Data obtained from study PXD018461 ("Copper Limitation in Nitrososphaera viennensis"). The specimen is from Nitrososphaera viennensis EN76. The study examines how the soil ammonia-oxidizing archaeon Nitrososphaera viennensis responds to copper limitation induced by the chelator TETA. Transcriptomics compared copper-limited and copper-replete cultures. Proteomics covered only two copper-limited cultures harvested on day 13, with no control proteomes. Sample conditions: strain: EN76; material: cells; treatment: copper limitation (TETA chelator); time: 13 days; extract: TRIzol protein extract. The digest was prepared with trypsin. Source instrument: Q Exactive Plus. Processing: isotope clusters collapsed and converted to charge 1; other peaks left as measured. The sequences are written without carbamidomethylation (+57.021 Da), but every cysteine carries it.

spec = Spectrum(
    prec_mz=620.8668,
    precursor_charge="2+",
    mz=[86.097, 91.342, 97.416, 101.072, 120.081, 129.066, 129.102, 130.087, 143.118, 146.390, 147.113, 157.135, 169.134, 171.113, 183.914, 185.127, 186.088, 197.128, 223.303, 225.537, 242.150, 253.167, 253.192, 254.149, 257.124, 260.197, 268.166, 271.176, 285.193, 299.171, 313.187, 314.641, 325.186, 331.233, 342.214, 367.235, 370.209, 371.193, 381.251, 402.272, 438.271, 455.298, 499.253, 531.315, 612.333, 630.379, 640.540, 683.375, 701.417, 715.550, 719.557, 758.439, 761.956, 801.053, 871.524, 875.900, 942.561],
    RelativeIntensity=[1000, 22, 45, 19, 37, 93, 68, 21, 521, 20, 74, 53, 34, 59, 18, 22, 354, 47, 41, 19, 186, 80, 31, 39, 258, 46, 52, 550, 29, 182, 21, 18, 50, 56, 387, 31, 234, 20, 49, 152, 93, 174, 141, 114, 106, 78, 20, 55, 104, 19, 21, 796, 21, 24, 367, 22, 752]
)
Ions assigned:
ion	m/z
y1 +K	147.11
y2 +I	260.20
y3 +A	331.23
y4 +A	402.27
y5 +E	531.32
y6 +V	630.38
y7 +A	701.42
y8 +G	758.44
y9 +L	871.52
y10 +A	942.56
b2 +GA	129.07
b3 +G	186.09
b4 +I	299.17
b5 +A	370.21
y1-H2O	129.10
y1-NH3	130.09
a2	101.07
a4	271.18
a5	342.21
internal GI-CO	143.12
internal IA-CO	157.14
internal GI	171.11
internal IA	185.13
internal AGI	242.15
internal AGIA	313.19
internal AVEA	371.19
imm L/I	86.10
ID: GAGIALGAVEAAIK
Reliability: 99%
Close rivals: none close
Error: +0.3 ppm
Share of listed intensity explained: 80%
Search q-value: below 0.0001
Measured neutral mass: 1239.719 Da